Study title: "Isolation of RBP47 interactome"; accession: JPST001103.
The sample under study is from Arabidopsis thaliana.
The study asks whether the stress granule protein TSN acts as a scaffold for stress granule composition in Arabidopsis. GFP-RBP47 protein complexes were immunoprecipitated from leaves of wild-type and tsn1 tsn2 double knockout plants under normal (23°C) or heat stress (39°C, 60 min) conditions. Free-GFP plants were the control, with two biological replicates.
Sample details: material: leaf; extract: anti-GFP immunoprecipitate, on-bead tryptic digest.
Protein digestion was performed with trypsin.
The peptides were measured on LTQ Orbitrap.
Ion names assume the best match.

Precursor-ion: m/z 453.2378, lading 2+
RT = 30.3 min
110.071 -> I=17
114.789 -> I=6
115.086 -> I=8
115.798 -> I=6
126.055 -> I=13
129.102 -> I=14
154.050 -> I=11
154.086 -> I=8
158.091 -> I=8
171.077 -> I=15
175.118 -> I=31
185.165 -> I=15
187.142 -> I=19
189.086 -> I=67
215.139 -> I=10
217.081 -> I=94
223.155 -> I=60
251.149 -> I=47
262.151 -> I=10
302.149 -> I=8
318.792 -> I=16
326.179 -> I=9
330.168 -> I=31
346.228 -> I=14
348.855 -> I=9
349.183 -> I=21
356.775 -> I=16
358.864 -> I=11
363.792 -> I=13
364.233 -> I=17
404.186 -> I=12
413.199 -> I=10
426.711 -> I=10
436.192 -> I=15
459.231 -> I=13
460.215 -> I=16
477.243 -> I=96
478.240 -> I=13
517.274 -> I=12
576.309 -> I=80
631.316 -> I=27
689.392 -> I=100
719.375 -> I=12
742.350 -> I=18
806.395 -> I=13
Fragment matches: 175.118 y1 | 262.151 y2 | 349.183 y3 | 477.243 y4 | 576.309 y5 | 689.392 y6 | 217.081 b2 | 330.168 b3 | 158.091 y1-NH3 | 459.231 y4-H2O | 460.215 y4-NH3 | 189.086 a2
First choice: SELVQSSR
How sure: confident, 99%
Modified residues: none
Formula: C36H64N12O15
Calculated mass: 904.4614 Da
Measured neutral mass: 904.461 Da
Peptide ends: one end was not made by the enzyme
Order not fixed by the main ion series: S1-E2